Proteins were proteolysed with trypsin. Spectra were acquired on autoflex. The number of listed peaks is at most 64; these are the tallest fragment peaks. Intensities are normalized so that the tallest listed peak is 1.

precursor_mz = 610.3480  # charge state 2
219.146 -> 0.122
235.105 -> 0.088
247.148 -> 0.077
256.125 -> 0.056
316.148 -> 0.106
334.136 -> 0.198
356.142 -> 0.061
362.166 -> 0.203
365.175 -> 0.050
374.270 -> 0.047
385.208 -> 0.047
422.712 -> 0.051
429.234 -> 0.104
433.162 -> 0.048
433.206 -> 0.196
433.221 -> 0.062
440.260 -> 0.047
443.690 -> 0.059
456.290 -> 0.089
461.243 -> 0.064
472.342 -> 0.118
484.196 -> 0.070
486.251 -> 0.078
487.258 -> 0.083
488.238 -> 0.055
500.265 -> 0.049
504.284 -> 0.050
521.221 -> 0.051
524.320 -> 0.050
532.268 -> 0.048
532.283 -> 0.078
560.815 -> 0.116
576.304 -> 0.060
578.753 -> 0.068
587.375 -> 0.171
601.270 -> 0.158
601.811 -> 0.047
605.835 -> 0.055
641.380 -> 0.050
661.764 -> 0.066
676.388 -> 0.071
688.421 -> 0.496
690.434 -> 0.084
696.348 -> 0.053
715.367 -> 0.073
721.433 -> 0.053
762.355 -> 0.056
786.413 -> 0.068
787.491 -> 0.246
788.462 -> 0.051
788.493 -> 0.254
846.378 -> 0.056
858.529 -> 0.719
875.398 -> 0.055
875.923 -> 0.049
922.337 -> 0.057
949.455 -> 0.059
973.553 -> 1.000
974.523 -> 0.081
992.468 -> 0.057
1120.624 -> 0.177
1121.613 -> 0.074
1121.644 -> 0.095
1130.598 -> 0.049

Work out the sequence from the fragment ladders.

With m/z 610.3480 and charge 2+, the precursor has a neutral mass of 1218.681 Da.

From the C-terminus, the y series, with water plus one proton (19.018) as its origin:
y? 472.342: +453.324 = a stretch that the mass alone does not identify
y? 587.375: +115.033 = D
y? 688.421: +101.046 = T
y? 787.491: +99.070 = V
y? 858.529: +71.038 = A
y? 973.553: +115.024 = D
y? 1120.624: +147.071 = F
Spacing between the final y ion and MH+: 99.06 = V

b series, read from the N-terminus, beginning at a proton (1.007):
b2 247.148: +246.141 = a gap that fits F + V (order open)
b3 362.166: +115.018 = D
b4 433.206: +71.040 = A
b5 532.283: +99.077 = V

What the steps support is VFDAVTD[453.324 Da]; they leave the rest open.

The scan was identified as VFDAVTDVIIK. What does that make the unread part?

453.324 Da is VIIK, whose residues add up to 453.332.
The whole peptide comes to 1218.686 Da, against 1218.681 measured.

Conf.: 0.99
Matched peaks: 973.553 y9 | 858.529 y8 | 688.421 y6 | 787.491 y7 | 362.166 b3 | 433.206 b4 | 1120.624 y10 | 587.375 y5 | 219.146 a2 | 472.342 y4 | 560.815 y10 2+ | 316.148 int(VTD) | 429.234 int(TDVI) | 532.283 b5 | 247.148 b2 | 504.284 a5